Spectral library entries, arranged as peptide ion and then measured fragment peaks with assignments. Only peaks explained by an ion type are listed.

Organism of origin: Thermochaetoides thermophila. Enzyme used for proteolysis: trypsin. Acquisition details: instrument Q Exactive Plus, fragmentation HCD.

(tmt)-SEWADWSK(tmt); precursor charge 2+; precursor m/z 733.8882
230.1696, 95% [whole tag] | 317.2019, 14% [b1] | 376.2744, 47% [y1]
418.2497, 12% [a2] | 446.2434, 40% [b2] | 463.3067, 25% [y2]
604.3301, 12% [a3] | 632.3217, 25% [b3] | 649.3858, 81% [y3]
703.3599, 22% [b4] | 724.8793, 18% [prec-H2O++] | 725.3796, 20% [prec-NH3++]
764.4135, 23% [y4] | 818.3860, 100% [b5] | 835.4495, 31% [y5]
1004.4594, 15% [b6] | 1091.4923, 12% [b7] | 1150.5714, 13% [y7]
Estimated confidence: 99%